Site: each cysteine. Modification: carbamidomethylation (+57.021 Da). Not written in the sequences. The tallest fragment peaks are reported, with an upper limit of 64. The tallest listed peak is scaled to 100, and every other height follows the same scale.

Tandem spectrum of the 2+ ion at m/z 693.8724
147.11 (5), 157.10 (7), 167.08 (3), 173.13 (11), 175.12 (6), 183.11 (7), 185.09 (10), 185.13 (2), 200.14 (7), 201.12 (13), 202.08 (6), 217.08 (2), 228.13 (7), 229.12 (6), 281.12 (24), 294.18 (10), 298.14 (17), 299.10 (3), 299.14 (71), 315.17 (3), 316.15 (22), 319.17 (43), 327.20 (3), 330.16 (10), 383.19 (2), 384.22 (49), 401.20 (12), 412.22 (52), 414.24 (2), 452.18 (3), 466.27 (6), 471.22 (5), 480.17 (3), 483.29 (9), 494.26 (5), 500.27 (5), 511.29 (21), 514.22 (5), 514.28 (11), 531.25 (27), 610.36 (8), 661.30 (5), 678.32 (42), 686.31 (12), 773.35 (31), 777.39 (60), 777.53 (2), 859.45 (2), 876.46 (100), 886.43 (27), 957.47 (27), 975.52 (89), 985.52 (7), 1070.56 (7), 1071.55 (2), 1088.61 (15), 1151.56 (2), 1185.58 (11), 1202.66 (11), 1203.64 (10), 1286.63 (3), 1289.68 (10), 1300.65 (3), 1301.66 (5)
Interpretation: PSNIVVVFPDSGR
Conf.: 99%
Molecular formula: C62H99N17O19
Precursor error: -0.0 ppm
Cleavages seen: 10 of 12
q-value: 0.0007
Protein: Cystathionine beta-synthase (Bd3796, Q6MGX3)
Residues: 294-306
Fragment ions:
147.11 5 none
157.10 7 a2
167.08 3 b2-H2O
173.13 11 none
175.12 6 y1
183.11 7 none
185.09 10 b2
185.13 2 none
200.14 7 NI-CO internal
201.12 13 none
202.08 6 SN internal
217.08 2 none
228.13 7 NI internal
229.12 6 none
281.12 24 b3-H2O
294.18 10 none
298.14 17 none
299.10 3 none
299.14 71 b3
315.17 3 SNI internal
316.15 22 none
319.17 43 y3
327.20 3 NIV internal
330.16 10 none
383.19 2 none
384.22 49 a4
401.20 12 none
412.22 52 b4
414.24 2 SNIV internal
452.18 3 none
466.27 6 none
471.22 5 none
480.17 3 none
483.29 9 a5
494.26 5 b5-NH3
500.27 5 none
511.29 21 b5
514.22 5 none
514.28 11 none
531.25 27 y5
610.36 8 b6
661.30 5 y6-NH3
678.32 42 y6
686.31 12 none
773.35 31 none
777.39 60 y7
777.53 2 none
859.45 2 none
876.46 100 y8
886.43 27 none
957.47 27 none
975.52 89 y9
985.52 7 none
1070.56 7 none
1071.55 2 none
1088.61 15 y10
1151.56 2 none
1185.58 11 none
1202.66 11 y11
1203.64 10 none
1286.63 3 none
1289.68 10 y12
1300.65 3 none
1301.66 5 none

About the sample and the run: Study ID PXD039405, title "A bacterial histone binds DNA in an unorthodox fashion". The sample: organism: Bdellovibrio bacteriovorus; material: cells; extract: whole cell extract; method: Q Exactive, HCD, 120 min gradient. Protein digestion was performed with trypsin. The experiment used HCD for fragmentation.